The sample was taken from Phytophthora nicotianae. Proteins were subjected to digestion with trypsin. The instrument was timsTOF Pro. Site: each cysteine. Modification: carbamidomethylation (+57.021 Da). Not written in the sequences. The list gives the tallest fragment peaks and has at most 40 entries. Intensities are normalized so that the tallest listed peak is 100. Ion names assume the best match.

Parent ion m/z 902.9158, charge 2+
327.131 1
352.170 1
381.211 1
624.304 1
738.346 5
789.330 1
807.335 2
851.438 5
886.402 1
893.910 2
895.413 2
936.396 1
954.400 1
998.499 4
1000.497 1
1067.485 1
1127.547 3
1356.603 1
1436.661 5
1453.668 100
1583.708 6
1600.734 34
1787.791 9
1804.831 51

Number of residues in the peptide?
The peptide is 15 residues long.

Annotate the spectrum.
381.211,y3
624.304,y5
738.346,y6
851.438,y7
998.499,y8
1127.547,y9
1356.603,y11
1453.668,y12
1600.734,y13
352.170,b3
807.335,b7
954.400,b8
1067.485,b9
1436.661,y12-NH3
1583.708,y13-NH3
789.330,b7-H2O
936.396,b8-H2O
893.910,prec-H2O++
1804.831,prec
327.131,internal PND

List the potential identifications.
GFFPNDEFLNENAYK - 0.99

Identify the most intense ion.
That's y12 at m/z 1453.668, in other words the last 12 residues (PNDEFLNENAYK), charge 1+.

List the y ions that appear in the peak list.
y3, y5, y6, y7, y8, y9, y11, y12 and y13.

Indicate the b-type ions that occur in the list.
b3, b7, b8 and b9.

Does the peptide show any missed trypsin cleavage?
There are none.